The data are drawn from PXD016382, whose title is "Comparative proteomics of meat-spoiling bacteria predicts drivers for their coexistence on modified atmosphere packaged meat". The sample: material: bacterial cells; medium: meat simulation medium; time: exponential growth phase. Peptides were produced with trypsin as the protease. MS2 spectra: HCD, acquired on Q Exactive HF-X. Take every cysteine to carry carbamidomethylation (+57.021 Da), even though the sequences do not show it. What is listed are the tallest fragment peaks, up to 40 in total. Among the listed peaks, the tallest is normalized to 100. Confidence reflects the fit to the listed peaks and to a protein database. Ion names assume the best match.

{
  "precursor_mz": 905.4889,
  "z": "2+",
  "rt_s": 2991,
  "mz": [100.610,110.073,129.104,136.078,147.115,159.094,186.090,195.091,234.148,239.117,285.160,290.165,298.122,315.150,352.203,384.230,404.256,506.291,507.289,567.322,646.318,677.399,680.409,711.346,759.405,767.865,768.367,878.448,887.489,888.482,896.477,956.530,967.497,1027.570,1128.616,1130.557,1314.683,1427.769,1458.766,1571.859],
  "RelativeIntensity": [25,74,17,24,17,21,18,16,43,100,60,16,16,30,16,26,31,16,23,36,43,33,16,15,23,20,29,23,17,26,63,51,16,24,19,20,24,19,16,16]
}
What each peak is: Imm-H 110.073; y1-H2O 129.104; Imm-Y 136.078; y1 147.115; y2 234.148; b2 239.117; b3 352.203; y4 404.256; y5 567.322; y6 680.409; b8-H2O 878.448; p-H2O²⁺ 896.477; b9 967.497; b10 1130.557; y13 1458.766; y14 1571.859
Possible identities:
1. HTISTENLAYIYGISK (99%)
Modifications: none | Elemental formula: C82H128N20O26 | Precursor mass error: +17.9 ppm | Matched intensity: 46% | Backbone bonds with an ion: 8 of 15 | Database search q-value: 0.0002 | From protein: Glycosyl transferase family 1 domain-containing protein (CNY62_04685, A0A1D2LXV5) | Location: 693-708 | Neutral mass: 1808.963 Da
Likely also present: NAVVIDATAPNEQSLLR, 2+, precursor 906.00. Ions: b2 186.090; b3 285.160; b4 384.230; y8 956.530; y9 1027.570; y10 1128.616; y12 1314.683; y13 1427.769